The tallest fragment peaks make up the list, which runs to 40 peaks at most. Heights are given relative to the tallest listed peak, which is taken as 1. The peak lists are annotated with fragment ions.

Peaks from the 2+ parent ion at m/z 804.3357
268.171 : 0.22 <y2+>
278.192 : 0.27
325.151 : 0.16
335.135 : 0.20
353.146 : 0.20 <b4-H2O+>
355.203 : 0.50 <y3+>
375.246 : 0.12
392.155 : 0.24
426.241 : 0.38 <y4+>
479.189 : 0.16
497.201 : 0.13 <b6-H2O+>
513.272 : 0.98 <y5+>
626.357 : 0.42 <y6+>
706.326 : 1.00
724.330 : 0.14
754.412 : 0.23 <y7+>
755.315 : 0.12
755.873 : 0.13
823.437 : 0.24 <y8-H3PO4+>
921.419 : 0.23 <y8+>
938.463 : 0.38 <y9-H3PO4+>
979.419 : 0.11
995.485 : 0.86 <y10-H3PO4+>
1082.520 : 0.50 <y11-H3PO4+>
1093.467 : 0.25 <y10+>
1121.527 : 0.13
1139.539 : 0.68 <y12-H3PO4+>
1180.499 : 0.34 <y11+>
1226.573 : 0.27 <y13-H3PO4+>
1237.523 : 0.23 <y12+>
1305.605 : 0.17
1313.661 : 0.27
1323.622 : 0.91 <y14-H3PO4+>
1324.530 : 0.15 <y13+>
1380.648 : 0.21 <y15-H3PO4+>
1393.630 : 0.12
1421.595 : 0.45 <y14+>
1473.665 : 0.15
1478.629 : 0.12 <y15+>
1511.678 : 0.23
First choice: EGPSGSGDS[+79.9663]QLSASSR[+6.0201] (very strong, 99%)
Formula: C52[13C]6H97N20O31P
Monoisotopic mass: 1606.6568 Da
Precursor error: +0.1 ppm
Explained intensity: 71%
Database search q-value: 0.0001
Source protein: General transcription factor 3C polypeptide 1 (GTF3C1, Q12789)
Precursor neutral mass: 1606.657 Da
Order not shown by the fragments: G7-D8, S15-R16

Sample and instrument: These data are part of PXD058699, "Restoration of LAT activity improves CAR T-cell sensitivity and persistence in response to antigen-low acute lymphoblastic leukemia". Sample: Homo sapiens. Protease for the digest: trypsin. The data come from Q Exactive HF-X. Fragment m/z values are singly charged equivalents where a charge could be assigned, and as recorded otherwise.